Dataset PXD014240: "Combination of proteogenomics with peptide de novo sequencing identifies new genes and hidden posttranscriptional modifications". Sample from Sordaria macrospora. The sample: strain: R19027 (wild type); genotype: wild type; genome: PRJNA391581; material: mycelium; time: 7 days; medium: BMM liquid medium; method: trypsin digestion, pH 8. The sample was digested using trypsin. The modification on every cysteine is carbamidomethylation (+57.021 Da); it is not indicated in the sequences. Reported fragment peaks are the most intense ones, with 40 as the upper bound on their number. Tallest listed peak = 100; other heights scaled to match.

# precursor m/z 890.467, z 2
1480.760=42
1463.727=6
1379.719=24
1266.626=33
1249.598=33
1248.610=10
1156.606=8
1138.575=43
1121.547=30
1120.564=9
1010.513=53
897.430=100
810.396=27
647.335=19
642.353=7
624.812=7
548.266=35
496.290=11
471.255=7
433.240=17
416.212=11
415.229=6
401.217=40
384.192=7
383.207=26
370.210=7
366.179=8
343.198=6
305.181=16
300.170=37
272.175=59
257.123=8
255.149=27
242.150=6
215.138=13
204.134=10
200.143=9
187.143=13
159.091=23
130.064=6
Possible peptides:
#1 WLTLQQISYVDQTGK [secure]
Elemental formula: C81H126N20O25
Matched intensity: 92%
Bonds covered: 12 of 14
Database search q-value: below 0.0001
Source protein: Nudix hydrolase domain-containing protein (SMACR_08825, A0A8S8ZEF6)
Location: 86-100
Taxon: Sordaria macrospora
Residues whose order the peaks leave open: W1-L2, G14-K15
Assignments:
imm. W	159.091
int. LT-CO	187.143
y_2+	204.134
int. LT	215.138
int. LQ	242.150
int. QQ	257.123
a_2+	272.175
b_2+	300.170
y_3+	305.181
int. TLQ	343.198
int. LQQ	370.210
b_3-H2O+	383.207
b_3+	401.217
y_4-H2O+	415.229
y_4-NH3+	416.212
y_4+	433.240
int. TLQQ	471.255
b_4-H2O+	496.290
y_5+	548.266
y_11-H2O++	624.812
y_6+	647.335
y_7+	810.396
y_8+	897.430
y_9+	1010.513
y_10-H2O+	1120.564
y_10-NH3+	1121.547
y_10+	1138.575
y_11-H2O+	1248.610
y_11-NH3+	1249.598
y_11+	1266.626
y_12+	1379.719
y_13-NH3+	1463.727
y_13+	1480.760